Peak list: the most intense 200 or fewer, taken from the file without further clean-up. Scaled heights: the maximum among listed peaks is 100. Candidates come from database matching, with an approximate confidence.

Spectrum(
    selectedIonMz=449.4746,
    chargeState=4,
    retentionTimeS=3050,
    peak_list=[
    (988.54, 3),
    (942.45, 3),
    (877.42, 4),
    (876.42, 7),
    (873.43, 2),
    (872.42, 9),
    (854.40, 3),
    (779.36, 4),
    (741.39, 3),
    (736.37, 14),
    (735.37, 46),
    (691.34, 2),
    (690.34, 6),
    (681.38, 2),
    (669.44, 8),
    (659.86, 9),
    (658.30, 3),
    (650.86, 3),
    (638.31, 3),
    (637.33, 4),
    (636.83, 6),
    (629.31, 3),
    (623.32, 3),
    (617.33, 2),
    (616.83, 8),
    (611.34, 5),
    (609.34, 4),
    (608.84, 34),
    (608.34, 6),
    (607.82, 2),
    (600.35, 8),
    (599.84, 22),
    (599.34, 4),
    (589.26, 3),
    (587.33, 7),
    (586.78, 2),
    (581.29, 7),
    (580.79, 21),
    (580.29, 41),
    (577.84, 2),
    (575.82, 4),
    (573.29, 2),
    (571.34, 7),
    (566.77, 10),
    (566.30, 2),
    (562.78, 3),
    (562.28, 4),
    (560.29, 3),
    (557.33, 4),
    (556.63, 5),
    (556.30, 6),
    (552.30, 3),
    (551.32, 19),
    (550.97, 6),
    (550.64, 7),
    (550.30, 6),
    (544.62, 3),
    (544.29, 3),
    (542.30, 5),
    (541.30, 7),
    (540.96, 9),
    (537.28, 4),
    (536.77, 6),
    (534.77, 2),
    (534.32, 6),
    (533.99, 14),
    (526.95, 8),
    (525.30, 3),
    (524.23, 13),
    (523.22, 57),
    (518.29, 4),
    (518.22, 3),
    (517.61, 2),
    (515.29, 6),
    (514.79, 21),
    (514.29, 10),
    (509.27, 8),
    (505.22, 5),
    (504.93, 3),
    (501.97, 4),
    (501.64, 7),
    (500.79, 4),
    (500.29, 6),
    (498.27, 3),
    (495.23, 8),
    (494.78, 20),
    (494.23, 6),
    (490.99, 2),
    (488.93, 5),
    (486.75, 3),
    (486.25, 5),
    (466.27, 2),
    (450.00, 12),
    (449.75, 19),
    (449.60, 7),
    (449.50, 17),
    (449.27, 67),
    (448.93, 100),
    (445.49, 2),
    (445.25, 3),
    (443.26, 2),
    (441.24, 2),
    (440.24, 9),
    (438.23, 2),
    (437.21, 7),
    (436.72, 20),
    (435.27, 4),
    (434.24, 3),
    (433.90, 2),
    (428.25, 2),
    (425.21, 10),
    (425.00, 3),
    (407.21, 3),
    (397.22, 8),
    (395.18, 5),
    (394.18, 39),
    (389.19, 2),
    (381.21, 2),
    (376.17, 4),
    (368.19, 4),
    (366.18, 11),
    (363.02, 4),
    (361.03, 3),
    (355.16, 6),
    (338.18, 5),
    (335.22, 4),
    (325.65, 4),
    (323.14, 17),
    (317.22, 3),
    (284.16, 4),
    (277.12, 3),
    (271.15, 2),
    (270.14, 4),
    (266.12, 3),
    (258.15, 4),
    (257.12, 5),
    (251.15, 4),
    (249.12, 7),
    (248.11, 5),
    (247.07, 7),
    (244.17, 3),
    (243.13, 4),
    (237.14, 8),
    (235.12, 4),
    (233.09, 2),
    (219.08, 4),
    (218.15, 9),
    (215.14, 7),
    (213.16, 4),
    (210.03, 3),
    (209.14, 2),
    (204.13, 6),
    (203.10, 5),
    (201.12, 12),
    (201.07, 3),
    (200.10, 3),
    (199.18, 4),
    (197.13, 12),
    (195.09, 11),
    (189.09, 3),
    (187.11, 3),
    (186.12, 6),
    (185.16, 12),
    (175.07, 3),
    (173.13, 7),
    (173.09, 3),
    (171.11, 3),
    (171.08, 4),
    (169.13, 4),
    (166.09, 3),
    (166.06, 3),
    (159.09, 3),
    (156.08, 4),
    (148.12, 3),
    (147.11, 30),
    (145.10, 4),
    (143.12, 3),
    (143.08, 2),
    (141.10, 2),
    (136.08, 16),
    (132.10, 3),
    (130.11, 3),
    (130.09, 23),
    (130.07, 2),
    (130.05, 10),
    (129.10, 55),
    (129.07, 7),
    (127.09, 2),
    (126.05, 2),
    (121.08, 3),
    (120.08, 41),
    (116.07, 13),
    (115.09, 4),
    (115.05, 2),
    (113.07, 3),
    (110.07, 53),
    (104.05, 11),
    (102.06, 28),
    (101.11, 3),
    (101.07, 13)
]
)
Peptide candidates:
#1 HGAGAEISTVHPEQYAK, secure, 99%
Modifications: none | Calculated monoisotopic mass: 1793.8697 Da | Precursor mass error: -0.2 ppm | Intensity explained: 38% | Protein: Phosphatidylinositol 5-phosphate 4-kinase type-2 gamma (PIP4K2C, Q8TBX8) | Protein's organism: Homo sapiens
Fragment annotation: 523.22 b6+, 129.10 y1-H2O+, 110.07 immonium H, 735.37 y6+, 580.29 y10++, 394.18 b5+, 147.11 y1+, 102.06 immonium E, 130.09 y1-NH3+, 580.79 y10++ isotope, 436.72 y7++, 323.14 b4+, 136.08 immonium Y, 736.37 y6+ isotope, 101.07 immonium Q, 524.23 b6+ isotope, 201.12 y2-NH3+, 195.09 b2+, 425.21 internal STVH, 872.42 y7+, 218.15 y2+, 495.23 a6+, 509.27 y4+, 581.29 y10++ 2nd isotope, 355.16 internal PEQ, 536.77 y9++, 636.83 y11++, 486.25 y8++, 395.18 b5+ isotope, 248.11 b3-H2O+, 338.18 internal TVH, 505.22 b6-H2O+, 257.12 internal GAGA, 637.33 y11++ isotope, 537.28 y9++ isotope, 368.19 y6++, 376.17 b5-H2O+, 266.12 b3+, 638.31 y5+, 101.11 immonium K, 200.10 internal AGA, 589.26 internal PEQYA, 148.12 y1+ isotope, 381.21 y3+, 873.43 y7+ isotope

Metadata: Sample source (organism): Homo sapiens. Sarkosyl-insoluble pellets dissolved in hexafluoroisopropanol, dried, reduced/alkylated in urea, digested with Lys-C then trypsin, desalted on C18/Poros R3 stage tips; label-free LC-MS/MS on Q Exactive Plus Orbitrap. Recorded for this sample: material: brain; extract: sarkosyl-insoluble fraction; method: label-free LC-MS/MS, Q Exactive Plus. The digestion used trypsin. Fragmentation was done with HCD.